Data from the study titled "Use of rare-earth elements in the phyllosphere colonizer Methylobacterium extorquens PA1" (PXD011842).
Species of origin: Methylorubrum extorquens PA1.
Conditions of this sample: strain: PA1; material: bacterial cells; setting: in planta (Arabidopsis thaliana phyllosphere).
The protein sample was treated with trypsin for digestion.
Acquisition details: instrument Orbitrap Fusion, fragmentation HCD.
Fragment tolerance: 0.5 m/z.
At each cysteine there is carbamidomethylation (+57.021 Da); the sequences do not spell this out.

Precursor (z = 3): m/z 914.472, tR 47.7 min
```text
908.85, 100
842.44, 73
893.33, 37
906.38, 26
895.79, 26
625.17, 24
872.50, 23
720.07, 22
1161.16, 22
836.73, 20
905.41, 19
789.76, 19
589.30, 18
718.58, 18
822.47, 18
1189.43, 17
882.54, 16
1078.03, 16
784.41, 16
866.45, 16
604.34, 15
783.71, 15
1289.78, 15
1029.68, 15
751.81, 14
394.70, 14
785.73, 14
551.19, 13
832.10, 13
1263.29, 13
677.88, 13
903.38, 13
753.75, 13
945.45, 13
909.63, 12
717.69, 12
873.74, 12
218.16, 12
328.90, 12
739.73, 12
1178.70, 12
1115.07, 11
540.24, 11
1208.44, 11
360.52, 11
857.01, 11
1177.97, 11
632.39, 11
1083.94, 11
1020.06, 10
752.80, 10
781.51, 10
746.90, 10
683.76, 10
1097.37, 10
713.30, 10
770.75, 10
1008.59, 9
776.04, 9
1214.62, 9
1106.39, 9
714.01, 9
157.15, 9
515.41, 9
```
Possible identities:
1. RGDADVVLVHDRPAEDKFVAEGFAK (highly likely)
Molecular formula: C121H189N35O38; Calculated monoisotopic mass: 2740.3933 Da; Order taken from the database: R1-D5, L8-D11, R12-A14, E15-A20, E21-G22, A24-K25
Ions assigned:
218.16: y2
515.41: b5
551.19: y5
589.30: b11²⁺
604.34: y6-H2O
713.30: b7
751.81: b14²⁺
842.44: b23³⁺
1189.43: b22²⁺